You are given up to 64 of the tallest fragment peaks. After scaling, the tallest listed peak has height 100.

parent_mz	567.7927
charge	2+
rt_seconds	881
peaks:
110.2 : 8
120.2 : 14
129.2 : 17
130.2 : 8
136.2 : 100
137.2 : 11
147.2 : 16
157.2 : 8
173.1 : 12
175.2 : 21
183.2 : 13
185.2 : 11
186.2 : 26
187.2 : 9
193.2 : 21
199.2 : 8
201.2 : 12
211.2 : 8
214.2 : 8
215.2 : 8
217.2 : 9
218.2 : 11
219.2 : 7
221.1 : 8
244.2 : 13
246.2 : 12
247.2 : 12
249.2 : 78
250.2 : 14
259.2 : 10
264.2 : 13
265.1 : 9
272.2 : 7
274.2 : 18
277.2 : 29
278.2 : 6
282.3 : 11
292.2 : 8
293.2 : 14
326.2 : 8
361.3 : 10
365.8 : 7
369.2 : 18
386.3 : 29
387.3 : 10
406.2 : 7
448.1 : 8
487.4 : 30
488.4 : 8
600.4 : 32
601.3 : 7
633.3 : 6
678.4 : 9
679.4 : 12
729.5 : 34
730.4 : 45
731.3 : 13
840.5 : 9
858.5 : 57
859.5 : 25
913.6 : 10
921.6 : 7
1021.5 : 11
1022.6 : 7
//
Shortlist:
1) LYEEITPNR	99%
Formula: C50H79N13O17
Monoisotopic mass: 1133.5717 Da
Bond coverage: 7 of 8
Source protein: Prostaglandin E synthase 3 (LOC552470, A0A7M7R8T7)
Protein positions: 100-108
Peaks accounted for:
mz,ion
175.2,y1
386.3,y3
487.4,y4
244.2,y4++
600.4,y5
729.5,y6
858.5,y7
1021.5,y8
277.2,b2
406.2,b3
157.2,y1-H2O
272.2,y2-NH3
369.2,y3-NH3
840.5,y7-H2O
259.2,b2-H2O
249.2,a2
136.2,Imm-Y
387.3,y3 iso1
488.4,y4 iso1
601.3,y5 iso1
859.5,y7 iso1
1022.6,y8 iso1

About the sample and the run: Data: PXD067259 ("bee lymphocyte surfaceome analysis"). Organism(s): Apis mellifera. Experimental condition: material: hemocytes; extract: cell-surface tryptic shaving peptides. Enzyme: trypsin. Fragmentation by HCD; spectra measured on Orbitrap Exploris 240. Fragments were measured at unit resolution, so match them within 0.5 m/z.